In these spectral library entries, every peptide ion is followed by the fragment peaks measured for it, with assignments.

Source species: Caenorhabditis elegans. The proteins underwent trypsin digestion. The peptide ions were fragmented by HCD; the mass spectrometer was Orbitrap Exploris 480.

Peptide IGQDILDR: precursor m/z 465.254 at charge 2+
120.080 | 111
129.066 | 18
129.102 | 88
130.085 | 18
136.075 | 44
143.117 | 68 = a2
158.092 | 19 = y1-NH3
169.060 | 25
171.112 | 124 = b2
173.127 | 66
175.118 | 250 = y1
185.164 | 18
186.086 | 47 = internal-GQ
188.139 | 30
199.179 | 32
201.122 | 38 = internal-DI-CO
229.117 | 21 = internal-DI
244.092 | 33 = internal-QD
271.175 | 18 = a3
273.117 | 21 = y2-NH3
284.163 | 20
290.144 | 90 = y2
299.170 | 30 = b3
301.113 | 63 = internal-GQD
371.196 | 189 = y6-H2O²⁺
386.202 | 27 = y3-NH3
403.228 | 223 = y3
414.194 | 51 = b4
416.214 | 27
479.205 | 21
516.312 | 229 = y4
614.319 | 23
615.324 | 23
631.338 | 369 = y5
728.411 | 21
742.372 | 62 = y6-NH3
759.396 | 195 = y6
781.385 | 34
799.388 | 117 = y7-NH3
816.416 | 999 = y7
Confidence: very high

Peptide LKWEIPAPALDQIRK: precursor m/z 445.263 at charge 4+
120.080 | 471
129.102 | 299 = y1-H2O
136.075 | 273
141.102 | 395 = internal-PA-CO
147.112 | 149 = y1
169.097 | 385 = internal-PA
193.096 | 146
239.111 | 108
262.941 | 98
314.188 | 165 = y8³⁺
321.700 | 124
326.705 | 106
336.145 | 234
384.223 | 119 = b6²⁺
409.194 | 122
409.701 | 117
422.258 | 139 = y7²⁺
429.279 | 111
470.779 | 999 = y8²⁺
472.212 | 146
506.298 | 135 = y9²⁺
523.597 | 121
554.829 | 120 = y10²⁺
555.323 | 241
557.310 | 146 = b4
659.378 | 143 = y5
670.391 | 129 = b5
772.476 | 128 = y6
773.471 | 129
843.491 | 160 = y7
1234.670 | 133 = b11
1656.531 | 123
Confidence: very high

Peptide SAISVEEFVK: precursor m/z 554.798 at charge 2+
120.080 | 999 = imm. F
129.102 | 127 = y1-H2O
131.081 | 153 = a2
136.074 | 139
147.112 | 131 = y1
157.133 | 599
159.076 | 88 = b2
185.128 | 698
191.117 | 103
201.123 | 111
218.147 | 120
219.112 | 104
219.148 | 900
247.142 | 473
256.164 | 244
314.170 | 94
363.186 | 82
434.224 | 165
491.243 | 207
492.247 | 238
604.326 | 192
605.328 | 299
651.331 | 80 = y5
677.348 | 134
703.397 | 86
704.395 | 221
705.402 | 274
747.384 | 232
748.388 | 340
750.400 | 97 = y6
837.429 | 317 = y7
851.456 | 125
852.466 | 243
860.468 | 223
861.471 | 652
922.505 | 204
923.507 | 441
950.513 | 75 = y8
993.535 | 101
994.541 | 221
Confidence: very high

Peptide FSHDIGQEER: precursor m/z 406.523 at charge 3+
120.080 | 999 = imm. F
129.065 | 77
129.101 | 82
136.075 | 303
143.117 | 88
147.112 | 112
155.117 | 268
158.092 | 90 = y1-NH3
175.118 | 389 = y1
203.120 | 393
225.097 | 189 = internal-SH
244.099 | 188 = b4²⁺
253.091 | 209 = internal-HD
286.643 | 198
292.618 | 91
304.160 | 301 = y2
315.154 | 84
337.665 | 85
338.181 | 435
340.123 | 181 = internal-SHD
415.193 | 97 = y3-H2O
425.212 | 82
433.201 | 477 = y3
453.207 | 107 = internal-SHDI
487.190 | 493 = b4
523.762 | 78
527.231 | 120 = y9-NH3²⁺
537.249 | 78
544.230 | 204 = y4-NH3
561.262 | 100 = y4
564.256 | 94
582.247 | 447
595.313 | 80
600.277 | 98 = b5
601.255 | 291 = y5-NH3
618.277 | 157 = y5
711.333 | 135
713.297 | 588
829.365 | 85 = y7-NH3
846.397 | 89 = y7
Confidence: very high

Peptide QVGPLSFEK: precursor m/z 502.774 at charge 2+
120.080 | 72 = imm. F
127.085 | 42
129.102 | 159 = y1-H2O
130.086 | 93 = y1-NH3
133.042 | 55
136.075 | 139
147.112 | 207 = y1
155.081 | 59
182.128 | 85
183.112 | 152
199.180 | 55
200.138 | 166 = a2
210.122 | 46 = b2-H2O
211.106 | 48 = b2-NH3
220.075 | 43
228.133 | 43 = b2
240.133 | 46
245.075 | 52
258.144 | 174 = y2-H2O
271.150 | 50
276.154 | 127 = y2
360.698 | 66 = y6²⁺
384.236 | 42
423.223 | 47 = y3
439.216 | 128
493.766 | 232 = parent-H2O²⁺
510.253 | 168 = y4
513.276 | 68
554.241 | 129
574.335 | 42
611.279 | 41
623.336 | 70 = y5
628.302 | 999
665.268 | 90
683.284 | 371
720.385 | 64 = y6
727.370 | 451
758.457 | 62
777.412 | 302 = y7
782.354 | 232
Confidence: very high

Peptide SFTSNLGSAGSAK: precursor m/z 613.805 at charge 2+
120.080 | 258 = imm. F
129.102 | 249 = y1-H2O
132.076 | 430
147.112 | 181 = y1
175.118 | 278
185.164 | 155
207.111 | 999 = a2
209.054 | 124
216.097 | 144 = internal-GSA
226.081 | 278
235.106 | 347 = b2
243.107 | 480
342.177 | 127
374.248 | 183
473.765 | 147
505.261 | 260
505.761 | 653
544.283 | 470
577.291 | 670 = y7
583.804 | 111
592.809 | 725
604.794 | 193 = parent-H2O²⁺
605.284 | 120 = parent-NH3²⁺
636.345 | 152
649.826 | 217
690.380 | 256 = y8
715.346 | 299
750.869 | 788
765.431 | 116
791.889 | 204
800.402 | 572
804.420 | 251 = y9
805.410 | 112
836.457 | 230
891.447 | 424 = y10
950.500 | 433
992.491 | 526 = y11
1010.523 | 156
1087.560 | 163
1184.614 | 335
Confidence: very high